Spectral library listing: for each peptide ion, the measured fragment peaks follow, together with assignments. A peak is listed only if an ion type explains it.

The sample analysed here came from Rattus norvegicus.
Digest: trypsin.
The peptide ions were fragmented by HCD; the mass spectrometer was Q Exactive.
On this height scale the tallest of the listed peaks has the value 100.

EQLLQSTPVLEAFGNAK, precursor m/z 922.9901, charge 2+
  147.113 18 "y1"
  169.134 10 "internal PV-CO"
  197.128 9 "internal PV"
  199.107 10 "internal TP"
  199.180 12 "internal LL-CO"
  201.123 25 "y2-NH3"
  227.176 10 "internal LL"
  240.097 47 "b2-H2O"
  242.149 13 "internal QL"
  258.108 62 "b2"
  353.182 71 "b3-H2O"
  371.192 56 "b3"
  389.215 20 "y4"
  466.267 12 "b4-H2O"
  484.275 9 "b4"
  536.280 25 "y5"
  607.319 30 "y6"
  736.361 21 "y7"
  849.452 20 "y8"
  1045.566 100 "y10"
  1146.610 24 "y11"
  1233.646 56 "y12"
  1344.684 25 "y13-NH3"
  1361.716 29 "y13"
Posterior probability: 99%

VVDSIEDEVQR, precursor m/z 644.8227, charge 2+
  171.149 63 "a2"
  173.129 4 "internal SI-CO"
  175.119 13 "y1"
  187.108 1 "internal VD-CO"
  199.144 22 "b2"
  201.123 5 "internal SI"
  203.066 4 "internal DS"
  215.101 4 "internal VD"
  228.133 1 "internal VQ"
  243.133 1 "internal IE"
  245.077 1 "internal ED"
  284.123 2 "internal VDS-H2O"
  286.151 5 "y2-NH3"
  298.139 5 "internal DSI-H2O"
  302.134 2 "internal VDS"
  303.178 5 "y2"
  314.170 9 "b3"
  316.151 1 "internal DSI"
  383.192 8 "b4-H2O"
  401.202 8 "b4"
  402.246 9 "y3"
  531.288 21 "y4"
  757.346 8 "y6-H2O"
  775.356 62 "y6"
  888.440 20 "y7"
  957.464 2 "y8-H2O"
  975.475 34 "y8"
  1072.483 8 "y9-H2O"
  1073.487 10 "y9-H2O 13C"
  1090.499 100 "y9"
Posterior probability: 99%

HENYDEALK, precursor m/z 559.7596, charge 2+
  147.112 90 "y1"
  239.112 74 "a2"
  242.185 11 "y2-H2O"
  245.074 12 "internal DE"
  249.097 48 "b2-H2O"
  250.118 18 "internal NY-CO"
  260.195 53 "y2"
  267.106 100 "b2"
  278.112 18 "internal NY"
  314.204 15 "y3-NH3"
  331.230 13 "y3"
  381.148 16 "b3"
  394.642 17 "b6++"
  460.277 20 "y4"
  544.219 14 "b4"
  550.745 14 "precursor-H2O++"
  659.244 81 "b5"
  788.280 55 "b6"
  852.407 49 "y7"
  859.322 98 "b7"
  972.382 15 "b8"
  981.447 56 "y8"
Posterior probability: 99%

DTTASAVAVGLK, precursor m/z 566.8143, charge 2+
  145.097 18 "internal TA-CO"
  147.112 15 "y1"
  173.092 12 "internal TA"
  189.087 34 "a2"
  199.071 26 "b2-H2O"
  217.082 15 "b2"
  228.135 5 "internal AVG"
  258.145 8 "internal SAV"
  260.196 5 "y2"
  300.119 54 "b3-H2O"
  317.217 39 "y3"
  318.129 4 "b3"
  329.182 12 "internal ASAV"
  331.162 3 "internal TASA"
  371.156 13 "b4-H2O"
  416.286 28 "y4"
  449.772 10 "y10-H2O++"
  487.321 29 "y5"
  586.390 32 "y6"
  657.429 36 "y7"
  744.461 100 "y8"
  797.485 3 "y9-H2O"
  815.496 52 "y9"
  916.545 34 "y10"
Posterior probability: 99%

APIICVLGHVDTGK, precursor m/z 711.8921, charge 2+
  141.102 41 "a2"
  147.113 24 "y1"
  169.097 99 "b2"
  183.149 54 "internal PI-CO"
  204.135 26 "y2"
  211.144 43 "internal PI"
  217.101 8 "internal IC"
  254.187 9 "a3"
  282.182 84 "b3"
  305.182 27 "y3"
  324.229 21 "internal PII"
  367.271 18 "a4"
  395.266 11 "b4"
  420.210 27 "y4"
  427.236 8 "internal PIIC"
  498.275 8 "b5"
  519.277 27 "y5"
  526.307 9 "internal PIICV"
  597.344 7 "b6"
  639.317 8 "y6-NH3"
  656.339 27 "y6"
  676.371 23 "y13++"
  826.439 42 "y8"
  925.514 37 "y9"
  1028.516 100 "y10"
  1141.599 80 "y11"
  1254.694 19 "y12"
  1255.689 28 "y12 13C"
Posterior probability: 99%

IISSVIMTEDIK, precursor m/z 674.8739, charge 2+
  147.113 33 "y1"
  199.180 100 "a2"
  227.175 37 "b2"
  256.129 18 "internal SSV-H2O"
  260.196 21 "y2"
  274.138 12 "internal SSV"
  346.124 13 "internal TED"
  375.223 12 "y3"
  387.222 14 "internal ISSV"
  477.163 12 "internal MTED"
  504.267 10 "y4"
  605.319 25 "y5"
  736.354 32 "y6"
  849.436 39 "y7"
  948.497 11 "y8"
  1035.534 13 "y9"
  1122.566 72 "y10"
Posterior probability: 99%